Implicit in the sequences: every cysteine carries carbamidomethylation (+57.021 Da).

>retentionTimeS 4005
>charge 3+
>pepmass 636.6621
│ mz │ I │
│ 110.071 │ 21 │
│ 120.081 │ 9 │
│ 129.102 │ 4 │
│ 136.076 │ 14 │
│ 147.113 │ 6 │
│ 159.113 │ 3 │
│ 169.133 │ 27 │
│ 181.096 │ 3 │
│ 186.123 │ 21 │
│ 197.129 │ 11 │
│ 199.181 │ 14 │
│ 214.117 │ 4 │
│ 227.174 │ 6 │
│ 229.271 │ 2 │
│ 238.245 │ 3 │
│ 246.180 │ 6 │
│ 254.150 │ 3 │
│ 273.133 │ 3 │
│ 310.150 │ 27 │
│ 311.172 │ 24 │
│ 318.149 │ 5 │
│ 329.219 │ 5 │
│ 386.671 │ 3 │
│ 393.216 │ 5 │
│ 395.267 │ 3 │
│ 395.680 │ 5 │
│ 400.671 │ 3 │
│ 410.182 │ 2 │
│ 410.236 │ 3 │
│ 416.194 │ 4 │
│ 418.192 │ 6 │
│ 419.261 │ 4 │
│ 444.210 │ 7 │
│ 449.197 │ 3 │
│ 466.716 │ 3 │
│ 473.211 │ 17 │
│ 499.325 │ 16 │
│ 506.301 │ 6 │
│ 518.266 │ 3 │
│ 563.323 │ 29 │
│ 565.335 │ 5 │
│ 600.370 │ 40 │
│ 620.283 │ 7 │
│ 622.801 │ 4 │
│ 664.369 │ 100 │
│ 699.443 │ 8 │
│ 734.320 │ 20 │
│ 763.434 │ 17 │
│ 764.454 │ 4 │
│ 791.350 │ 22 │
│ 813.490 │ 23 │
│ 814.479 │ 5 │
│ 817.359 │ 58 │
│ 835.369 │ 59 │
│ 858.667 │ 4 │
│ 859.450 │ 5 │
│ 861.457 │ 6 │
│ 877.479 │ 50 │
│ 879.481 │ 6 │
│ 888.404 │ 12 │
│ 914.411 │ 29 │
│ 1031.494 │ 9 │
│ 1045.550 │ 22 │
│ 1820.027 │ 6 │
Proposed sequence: TAHYFNTPVNVTGLM[Oxidation]VK
Probability correct: 99%
Formula: C86H134N22O25S; Mass error: +1.8 ppm; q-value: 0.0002; Protein: Male fertility factor kl3 (kl-3, A8Y5B7); Residues: 400-416; Protein's organism: Drosophila melanogaster; Measured neutral mass: 1906.964 Da; Order not fixed by the main ion series: T1-H3
Explained peaks: y1 (147.113), y2 (246.180), y3 (393.216), y4 (506.301), y5 (563.323), y6 (664.369), y7 (763.434), y8 (877.479), b3 (310.150), b4 (473.211), b5 (620.283), b6 (734.320), b7 (835.369), b7++ (418.192), b8++ (466.716), b9 (1031.494), b11++ (622.801), y1-H2O (129.102), y3-CH4SO (329.219), y5-CH4SO (499.325), y6-CH4SO (600.370), y7-CH4SO (699.443), y15-H2O++ (859.450), b7-H2O (817.359), b8-H2O (914.411), int. PV-CO (169.133), int. VN-CO (186.123), int. PV (197.129), int. VN (214.117), int. PVN (311.172), int. GLM[Oxidation] (318.149), int. PVNV (410.236), imm. H (110.071), imm. F (120.081), imm. Y (136.076)

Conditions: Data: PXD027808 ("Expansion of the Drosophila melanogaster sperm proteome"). Organism(s): Drosophila melanogaster. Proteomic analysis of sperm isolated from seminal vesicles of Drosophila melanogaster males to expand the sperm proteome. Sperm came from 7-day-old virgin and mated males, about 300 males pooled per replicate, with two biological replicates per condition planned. Proteins were subjected to digestion with trypsin. Note that the instrument was Q Exactive.